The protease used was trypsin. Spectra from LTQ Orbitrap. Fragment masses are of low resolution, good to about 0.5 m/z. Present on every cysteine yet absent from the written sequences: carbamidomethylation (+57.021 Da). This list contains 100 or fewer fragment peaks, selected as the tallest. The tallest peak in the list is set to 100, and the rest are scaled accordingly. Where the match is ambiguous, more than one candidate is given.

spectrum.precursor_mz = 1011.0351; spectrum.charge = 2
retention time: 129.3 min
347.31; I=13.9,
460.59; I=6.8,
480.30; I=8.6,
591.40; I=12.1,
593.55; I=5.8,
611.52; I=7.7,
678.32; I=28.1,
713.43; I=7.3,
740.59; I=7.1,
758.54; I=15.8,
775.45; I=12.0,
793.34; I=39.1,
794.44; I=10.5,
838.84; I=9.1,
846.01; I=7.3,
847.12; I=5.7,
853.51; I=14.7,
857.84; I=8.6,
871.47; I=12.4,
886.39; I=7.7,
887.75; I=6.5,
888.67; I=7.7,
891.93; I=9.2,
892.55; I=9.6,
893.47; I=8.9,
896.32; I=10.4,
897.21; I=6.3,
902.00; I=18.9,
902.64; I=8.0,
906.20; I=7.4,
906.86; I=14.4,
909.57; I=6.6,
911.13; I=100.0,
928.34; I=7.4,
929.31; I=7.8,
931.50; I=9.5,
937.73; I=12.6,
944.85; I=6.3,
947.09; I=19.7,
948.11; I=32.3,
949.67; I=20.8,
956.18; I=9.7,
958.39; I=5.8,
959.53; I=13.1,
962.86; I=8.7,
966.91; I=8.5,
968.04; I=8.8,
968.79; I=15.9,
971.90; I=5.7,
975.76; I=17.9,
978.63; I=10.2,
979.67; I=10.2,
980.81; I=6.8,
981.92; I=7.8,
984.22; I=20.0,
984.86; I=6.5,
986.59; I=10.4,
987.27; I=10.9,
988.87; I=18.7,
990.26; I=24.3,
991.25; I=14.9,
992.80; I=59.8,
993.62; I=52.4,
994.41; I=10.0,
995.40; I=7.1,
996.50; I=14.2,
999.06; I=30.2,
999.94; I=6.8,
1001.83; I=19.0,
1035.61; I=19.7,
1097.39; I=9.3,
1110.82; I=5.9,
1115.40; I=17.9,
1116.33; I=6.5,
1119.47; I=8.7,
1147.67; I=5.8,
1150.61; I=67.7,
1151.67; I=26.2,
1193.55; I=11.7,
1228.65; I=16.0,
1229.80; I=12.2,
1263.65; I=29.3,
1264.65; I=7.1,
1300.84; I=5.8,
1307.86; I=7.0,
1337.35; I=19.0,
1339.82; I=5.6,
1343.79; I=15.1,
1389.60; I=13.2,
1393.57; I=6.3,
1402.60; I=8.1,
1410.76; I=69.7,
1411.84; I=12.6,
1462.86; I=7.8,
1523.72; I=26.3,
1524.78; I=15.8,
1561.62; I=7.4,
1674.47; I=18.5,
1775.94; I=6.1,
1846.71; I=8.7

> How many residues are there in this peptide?
Peptide length = 18 residues.

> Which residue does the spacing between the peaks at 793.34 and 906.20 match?
Between the peaks lies a gap of 112.86, matching leucine or isoleucine (L/I), for which the residue mass is 113.08.

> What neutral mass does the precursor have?
Multiplying (m/z − 1.00728) by 2 gives a neutral mass of 2020.056 Da.

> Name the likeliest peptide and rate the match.
LSPSIIFIDEIDSMLTAR
Posterior probability: 0.99

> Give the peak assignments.
911.13 (y16^2), 1410.76 (y12), 1150.61 (y10), 793.34 (y7), 1263.65 (y11), 678.32 (y6), 1523.72 (y13), 1151.67 (y10 M+1), 1035.61 (y9), 1001.83 (prec-18^2), 1115.40 (b10), 1228.65 (b11), 758.54 (b7), 1524.78 (y13 M+1), 1343.79 (b12), 853.51 (b8-18), 347.31 (y3), 1411.84 (y12 M+1), 871.47 (b8), 1229.80 (b11 M+1), 591.40 (y5), 794.44 (y7 M+1), 986.59 (b9), 480.30 (b5-18), 611.52 (b6), 906.20 (y8), 1561.62 (b14), 1264.65 (y11 M+1), 740.59 (b7-18), 1116.33 (b10 M+1), 1393.57 (y12-17), 1775.94 (b16)

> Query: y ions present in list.
y3, y5, y6, y7, y8, y9, y10, y11, y12, y13 and y16.

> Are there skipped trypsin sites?
No missed cleavages.

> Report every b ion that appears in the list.
b6, b7, b8, b9, b10, b11, b12, b14 and b16.

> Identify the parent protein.
Probable 26S proteasome subunit YTA6 (YTA6, P40328), residues 562 to 579.